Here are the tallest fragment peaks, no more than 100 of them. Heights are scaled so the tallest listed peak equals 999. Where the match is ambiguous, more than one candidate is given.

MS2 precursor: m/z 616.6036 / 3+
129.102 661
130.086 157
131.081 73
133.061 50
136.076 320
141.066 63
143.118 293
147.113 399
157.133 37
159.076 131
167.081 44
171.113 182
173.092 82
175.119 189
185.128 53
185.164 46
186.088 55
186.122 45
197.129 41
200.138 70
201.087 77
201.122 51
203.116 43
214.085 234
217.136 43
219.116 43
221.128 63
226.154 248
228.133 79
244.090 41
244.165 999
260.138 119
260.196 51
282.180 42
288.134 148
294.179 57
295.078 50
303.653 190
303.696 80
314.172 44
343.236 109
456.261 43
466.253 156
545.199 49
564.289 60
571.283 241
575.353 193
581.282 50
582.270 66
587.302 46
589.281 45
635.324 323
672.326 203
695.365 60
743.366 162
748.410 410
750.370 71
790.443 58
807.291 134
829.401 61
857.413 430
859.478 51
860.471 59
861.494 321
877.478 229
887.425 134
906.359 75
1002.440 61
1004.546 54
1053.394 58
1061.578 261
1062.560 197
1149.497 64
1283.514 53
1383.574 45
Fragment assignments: 244.165 y2; 129.102 y1-H2O; 147.113 y1; 136.076 Imm-Y; 226.154 y2-H2O; 130.086 y1-NH3; 288.134 b3-H2O; 887.425 y7; 159.076 b2; 343.236 y3; 131.081 a2; 750.370 y6; 141.066 b2-H2O; 1002.440 y8; 545.199 int. DHYE; 587.302 y5
Matches:
1. GTFM[Oxidation]M[Oxidation]VFDHYEDVPK (99%)
PTMs: oxidation on M4 and oxidation on M5 | Monoisotopic mass: 1846.7906 Da | Precursor error: -0.9 ppm | Matched intensity: 36% | Bonds covered: 8 of 14 | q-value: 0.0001 | Source protein: Elongation factor G (fusA, Q8DVV4) | Position in protein: 665-679 | Species: Streptococcus mutans

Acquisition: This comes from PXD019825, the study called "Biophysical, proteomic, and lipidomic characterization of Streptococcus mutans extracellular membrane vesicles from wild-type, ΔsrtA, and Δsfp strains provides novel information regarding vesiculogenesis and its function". Source organism: Streptococcus mutans serotype C. The sample: material: cytoplasmic membrane; medium: Terleckyj defined medium; genotype: wild type. The enzyme used for digestion was trypsin. Instrument of acquisition: Q Exactive HF.